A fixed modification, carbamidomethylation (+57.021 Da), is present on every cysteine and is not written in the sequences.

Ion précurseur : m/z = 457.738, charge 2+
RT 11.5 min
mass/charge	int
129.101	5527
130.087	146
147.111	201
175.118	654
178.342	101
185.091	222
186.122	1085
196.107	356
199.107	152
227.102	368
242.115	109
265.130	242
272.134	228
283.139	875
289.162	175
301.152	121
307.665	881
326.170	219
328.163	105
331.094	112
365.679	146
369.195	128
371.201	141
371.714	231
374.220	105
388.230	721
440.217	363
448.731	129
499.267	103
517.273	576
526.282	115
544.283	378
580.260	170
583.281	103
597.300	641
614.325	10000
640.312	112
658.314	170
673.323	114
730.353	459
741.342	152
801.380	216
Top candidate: DGKPEVNR
Assignment confidence: 0.99
Lower-ranked matches: none
Explained intensity: 65%
Ion assignments:
* 614.325 = y5+
* 186.122 = internal GK
* 307.665 = y5++
* 283.139 = b3-H2O+
* 388.230 = y3+
* 175.118 = y1+
* 597.300 = y5-NH3+
* 517.273 = y4+
* 227.102 = internal PE
* 440.217 = internal PEVN
* 371.714 = y6++
* 272.134 = y2-NH3+
* 326.170 = internal PEV
* 289.162 = y2+
* 199.107 = internal PE-CO
* 371.201 = y3-NH3+
* 448.731 = parent-H2O++
* 301.152 = b3+
* 499.267 = y4-H2O+

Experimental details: In terms of species, the sample is from Mus musculus. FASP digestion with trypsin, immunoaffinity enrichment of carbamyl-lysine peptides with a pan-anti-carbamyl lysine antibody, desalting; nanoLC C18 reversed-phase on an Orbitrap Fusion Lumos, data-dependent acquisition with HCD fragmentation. The sample: material: liver; extract: carbamyl-lysine peptide immunoenrichment. Proteolysis: trypsin. Recorded with HCD fragmentation (instrument: Orbitrap Fusion Lumos).